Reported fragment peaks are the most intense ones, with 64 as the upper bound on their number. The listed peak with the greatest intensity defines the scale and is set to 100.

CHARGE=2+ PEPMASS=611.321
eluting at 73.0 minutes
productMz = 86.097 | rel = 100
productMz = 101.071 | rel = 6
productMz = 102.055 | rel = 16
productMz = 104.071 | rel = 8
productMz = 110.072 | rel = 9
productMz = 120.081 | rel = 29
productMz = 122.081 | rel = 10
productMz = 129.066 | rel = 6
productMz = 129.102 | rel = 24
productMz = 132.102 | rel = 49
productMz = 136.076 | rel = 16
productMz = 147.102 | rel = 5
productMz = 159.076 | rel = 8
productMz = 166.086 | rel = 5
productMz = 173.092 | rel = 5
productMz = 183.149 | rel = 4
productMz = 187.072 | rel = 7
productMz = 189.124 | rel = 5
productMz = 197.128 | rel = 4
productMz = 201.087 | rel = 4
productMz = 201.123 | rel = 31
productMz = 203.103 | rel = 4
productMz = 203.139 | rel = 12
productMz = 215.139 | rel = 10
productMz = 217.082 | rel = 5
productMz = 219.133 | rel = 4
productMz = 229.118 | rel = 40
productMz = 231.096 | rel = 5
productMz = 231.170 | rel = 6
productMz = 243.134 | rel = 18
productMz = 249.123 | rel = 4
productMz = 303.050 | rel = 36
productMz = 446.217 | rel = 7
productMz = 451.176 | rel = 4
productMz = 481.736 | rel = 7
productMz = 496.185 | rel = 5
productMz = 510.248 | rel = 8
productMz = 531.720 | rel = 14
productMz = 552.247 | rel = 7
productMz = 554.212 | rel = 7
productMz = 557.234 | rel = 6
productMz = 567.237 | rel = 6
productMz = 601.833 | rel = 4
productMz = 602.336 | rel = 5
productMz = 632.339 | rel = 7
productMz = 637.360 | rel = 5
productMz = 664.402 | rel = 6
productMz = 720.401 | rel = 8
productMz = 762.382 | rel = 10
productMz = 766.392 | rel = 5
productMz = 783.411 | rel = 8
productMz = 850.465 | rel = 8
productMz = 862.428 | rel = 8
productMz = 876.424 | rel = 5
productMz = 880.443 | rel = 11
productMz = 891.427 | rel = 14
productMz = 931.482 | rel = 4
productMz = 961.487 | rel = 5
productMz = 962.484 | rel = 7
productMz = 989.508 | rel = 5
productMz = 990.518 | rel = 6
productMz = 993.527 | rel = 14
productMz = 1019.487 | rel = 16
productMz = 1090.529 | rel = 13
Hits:
- VEINEKFTEL 0.99
Modifications: none
Elemental formula: C55H88N12O19
Calculated monoisotopic mass: 1220.6289 Da
Backbone bonds with an ion: 6 of 9
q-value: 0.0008
From protein: Ubiquitin carboxyl-terminal hydrolase CYLD (CYLD, Q9NQC7)
Organism: Homo sapiens
Interpreted peaks:
  86.10 Imm-L/I
  132.10 y1
  229.12 b2
  201.12 a2
  120.08 Imm-F
  243.13 y2-18
  102.06 Imm-E
  993.53 y8
  1090.53 b9
  880.44 y7
  862.43 y7-18
  231.10 internal-TE
  961.49 b8
  637.36 y5
  766.39 y6
  203.10 internal-TE-28
  249.12 internal-FT

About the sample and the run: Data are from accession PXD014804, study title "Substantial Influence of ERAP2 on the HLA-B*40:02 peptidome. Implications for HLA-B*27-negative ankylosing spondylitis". Material from Homo sapiens was analysed. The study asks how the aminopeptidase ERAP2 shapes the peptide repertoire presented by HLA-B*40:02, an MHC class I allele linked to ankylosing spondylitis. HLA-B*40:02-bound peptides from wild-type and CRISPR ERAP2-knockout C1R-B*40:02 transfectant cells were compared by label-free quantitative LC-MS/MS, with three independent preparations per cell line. Recorded for this sample: strain: HMy2.C1R transfected with HLA-B*40:02; material: B lymphoblastoid cells; extract: HLA class I-bound peptides (W6/32 immunoaffinity, acid elution). No enzymatic digestion preceded the measurement of these peptides. Instrument and fragmentation method: Q Exactive, HCD.